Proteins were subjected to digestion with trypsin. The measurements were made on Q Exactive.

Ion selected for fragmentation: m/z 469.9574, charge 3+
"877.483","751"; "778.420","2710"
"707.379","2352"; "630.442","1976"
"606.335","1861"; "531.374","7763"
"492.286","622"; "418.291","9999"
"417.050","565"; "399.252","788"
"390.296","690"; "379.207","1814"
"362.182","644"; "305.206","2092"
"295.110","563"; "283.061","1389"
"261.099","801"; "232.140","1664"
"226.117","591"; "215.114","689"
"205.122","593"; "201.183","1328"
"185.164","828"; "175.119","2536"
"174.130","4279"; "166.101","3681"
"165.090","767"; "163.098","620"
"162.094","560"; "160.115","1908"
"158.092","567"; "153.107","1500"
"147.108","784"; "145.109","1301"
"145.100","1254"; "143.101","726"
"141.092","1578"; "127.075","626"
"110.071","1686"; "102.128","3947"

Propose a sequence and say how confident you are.
(itraq8)-ILVATNLFGR [99%]

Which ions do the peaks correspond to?
158.09 -> y1-NH3; 175.12 -> y1; 215.11 -> y2-NH3; 232.14 -> y2; 362.18 -> y3-NH3; 379.21 -> y3; 390.30 -> a1; 418.29 -> b1; 492.29 -> y4; 531.37 -> b2; 606.34 -> y5; 630.44 -> b3; 707.38 -> y6; 778.42 -> y7; 877.48 -> y8